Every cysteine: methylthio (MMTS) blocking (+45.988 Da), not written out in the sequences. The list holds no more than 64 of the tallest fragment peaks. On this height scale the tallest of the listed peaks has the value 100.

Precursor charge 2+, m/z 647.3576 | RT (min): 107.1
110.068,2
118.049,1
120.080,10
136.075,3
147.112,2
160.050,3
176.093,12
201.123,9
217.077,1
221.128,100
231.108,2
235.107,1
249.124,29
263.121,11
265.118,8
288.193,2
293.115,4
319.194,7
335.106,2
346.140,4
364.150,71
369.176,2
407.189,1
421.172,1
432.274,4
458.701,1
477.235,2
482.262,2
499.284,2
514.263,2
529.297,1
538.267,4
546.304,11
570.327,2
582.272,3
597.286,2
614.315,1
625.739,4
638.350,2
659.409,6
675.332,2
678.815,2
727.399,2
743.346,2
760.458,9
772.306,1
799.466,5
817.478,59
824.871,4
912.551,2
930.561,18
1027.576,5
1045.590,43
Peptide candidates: {"TFDLGTLNLATK": "50%", "TFDIGTINLATK": "50%"}
Precursor neutral mass: 1292.701 Da
Annotated peaks, assuming the first:
y1 147.112
y3 319.194
y6 659.409
y7 760.458
y8 817.478
y9 930.561
y10 1045.590
b2 249.124
b3 364.150
b4 477.235
y5-NH3 529.297
y8-H2O 799.466
y9-H2O 912.551
y10-H2O 1027.576
b3-H2O 346.140
a2 221.128
prec-H2O++ 638.350
imm. F 120.080

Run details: The sample was obtained from Heligmosomoides polygyrus bakeri. Sample details: material: excretory-secretory products; time: L4 stage (6 days post infection). The protease used was trypsin. Mass spectrometer used: LTQ Orbitrap Elite.